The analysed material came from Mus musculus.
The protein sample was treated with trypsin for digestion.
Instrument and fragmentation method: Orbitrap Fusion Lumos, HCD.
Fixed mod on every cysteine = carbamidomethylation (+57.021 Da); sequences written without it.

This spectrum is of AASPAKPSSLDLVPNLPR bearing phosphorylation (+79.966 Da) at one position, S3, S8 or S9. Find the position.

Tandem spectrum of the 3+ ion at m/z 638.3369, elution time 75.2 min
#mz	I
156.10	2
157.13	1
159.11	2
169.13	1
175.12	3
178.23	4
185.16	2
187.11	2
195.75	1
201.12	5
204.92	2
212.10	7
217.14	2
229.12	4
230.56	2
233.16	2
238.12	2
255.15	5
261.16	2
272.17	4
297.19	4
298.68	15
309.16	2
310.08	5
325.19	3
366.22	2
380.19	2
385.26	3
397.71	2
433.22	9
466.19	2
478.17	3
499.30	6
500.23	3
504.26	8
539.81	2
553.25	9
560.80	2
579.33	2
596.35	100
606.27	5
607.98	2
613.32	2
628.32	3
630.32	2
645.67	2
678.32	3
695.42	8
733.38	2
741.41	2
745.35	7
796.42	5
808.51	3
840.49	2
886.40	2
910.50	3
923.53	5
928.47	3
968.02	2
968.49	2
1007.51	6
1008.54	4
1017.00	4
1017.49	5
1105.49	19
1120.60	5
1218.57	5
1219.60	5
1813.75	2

The peptide is AAS(+79.97)PAKPSSLDLVPNLPR, with the modification on S3. S3, not S8, is consistent with b3 at 310.08, b5 at 478.17 and b6 at 606.27. Fits S3, not S9: b3 at 310.08, b5 at 478.17 and b6 at 606.27.

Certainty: almost certain, 99%
Fragment matches:
175.12  y1
201.12  int. SL
212.10  b3-H3PO4
229.12  int. LD
255.15  y2-NH3
272.17  y2
297.19  int. PAK
298.68  y5²⁺
309.16  b4-H3PO4
310.08  b3
325.19  int. PNL
380.19  b5-H3PO4
385.26  y3
478.17  b5
499.30  y4
500.23  int. PSSLD
504.26  b11-H3PO4²⁺
553.25  b11²⁺
560.80  b12-H3PO4²⁺
579.33  y5-NH3
596.35  y5
606.27  b6
695.42  y6
808.51  y7
923.53  y8
1007.51  b11-H3PO4
1105.49  b11
1120.60  b12-H3PO4
1218.57  b12